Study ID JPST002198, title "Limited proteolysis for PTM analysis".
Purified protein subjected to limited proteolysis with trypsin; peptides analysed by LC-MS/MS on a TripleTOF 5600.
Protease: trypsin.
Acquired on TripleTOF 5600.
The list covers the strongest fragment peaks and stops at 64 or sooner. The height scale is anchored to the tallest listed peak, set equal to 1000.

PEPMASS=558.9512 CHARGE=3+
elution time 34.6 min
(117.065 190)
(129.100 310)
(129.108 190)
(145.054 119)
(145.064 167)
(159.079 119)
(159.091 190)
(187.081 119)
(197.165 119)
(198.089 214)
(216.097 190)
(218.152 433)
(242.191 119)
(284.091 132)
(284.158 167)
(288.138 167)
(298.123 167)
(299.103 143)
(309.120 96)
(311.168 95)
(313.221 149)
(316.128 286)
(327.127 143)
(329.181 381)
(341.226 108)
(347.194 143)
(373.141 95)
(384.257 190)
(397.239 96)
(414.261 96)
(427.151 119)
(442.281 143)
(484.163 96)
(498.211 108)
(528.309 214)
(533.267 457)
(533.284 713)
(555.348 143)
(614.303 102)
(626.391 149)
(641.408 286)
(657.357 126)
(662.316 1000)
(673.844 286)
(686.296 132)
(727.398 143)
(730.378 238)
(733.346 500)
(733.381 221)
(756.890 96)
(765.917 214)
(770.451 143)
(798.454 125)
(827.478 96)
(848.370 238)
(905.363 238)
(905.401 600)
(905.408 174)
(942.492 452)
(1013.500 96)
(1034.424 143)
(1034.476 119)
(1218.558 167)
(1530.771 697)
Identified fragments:
* 218.152 = y2+
* 347.194 = y3+
* 533.267 = y4+
* 662.316 = y5+
* 733.346 = y6+
* 848.370 = y7+
* 905.401 = y8+
* 1034.424 = y9+
* 1218.558 = y11+
* 673.844 = y12++
* 730.378 = y13++
* 1530.771 = y14+
* 216.097 = b3+
* 329.181 = b4+
* 528.309 = b6+
* 641.408 = b7+
* 770.451 = b8+
* 827.478 = b9+
* 942.492 = b10+
* 756.890 = y14-H2O++
* 198.089 = b3-H2O+
* 311.168 = b4-H2O+
* 117.065 = a2+
* 313.221 = int ALK
* 316.128 = int EW
* 159.091 = imm(W)
Likeliest peptide: GSALKALEGDAEWEAK 0.99
Molecular formula: C73H115N19O26
Monoisotopic mass: 1673.8261 Da
Cleavages seen: 13 of 15
From protein: Elongation factor Tu (tufA, P0A6N3)
Precursor neutral mass: 1673.832 Da